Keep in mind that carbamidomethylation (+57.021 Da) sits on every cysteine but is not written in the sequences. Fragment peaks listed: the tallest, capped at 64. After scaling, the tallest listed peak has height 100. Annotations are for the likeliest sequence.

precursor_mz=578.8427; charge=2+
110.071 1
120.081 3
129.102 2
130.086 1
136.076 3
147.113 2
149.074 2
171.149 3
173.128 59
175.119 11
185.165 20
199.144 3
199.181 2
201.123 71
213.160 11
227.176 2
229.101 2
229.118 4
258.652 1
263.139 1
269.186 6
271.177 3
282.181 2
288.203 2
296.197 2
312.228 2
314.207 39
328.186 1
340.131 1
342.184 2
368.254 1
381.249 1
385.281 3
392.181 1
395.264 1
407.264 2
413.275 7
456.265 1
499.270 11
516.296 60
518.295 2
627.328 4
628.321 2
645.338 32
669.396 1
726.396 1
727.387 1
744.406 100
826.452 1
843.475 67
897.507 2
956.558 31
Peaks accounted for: 175.119 (y1) | 288.203 (y2) | 516.296 (y4) | 645.338 (y5) | 744.406 (y6) | 843.475 (y7) | 956.558 (y8) | 201.123 (b2) | 314.207 (b3) | 413.275 (b4) | 271.177 (y2-NH3) | 499.270 (y4-NH3) | 627.328 (y5-H2O) | 726.396 (y6-H2O) | 727.387 (y6-NH3) | 826.452 (y7-NH3) | 296.197 (b3-H2O) | 395.264 (b4-H2O) | 173.128 (a2) | 385.281 (a4) | 171.149 (int. VV-CO) | 185.165 (int. LV-CO) | 199.144 (int. VV) | 199.181 (int. LL-CO) | 213.160 (int. LV) | 227.176 (int. LL) | 229.101 (int. PM) | 229.118 (int. VE) | 312.228 (int. LVV) | 328.186 (int. VVE) | 342.184 (int. PML)
Peptide call: SLLVVEPMLR [confident, 99%]
Calculated monoisotopic mass: 1155.6686 Da | Share of listed intensity explained: 93% | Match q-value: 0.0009 | Precursor neutral mass: 1155.671 Da | Order taken from the database: S1-L2, P7-M8

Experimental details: Enzyme: trypsin. Instrument used: Orbitrap Exploris 480. Fragmentation used: HCD.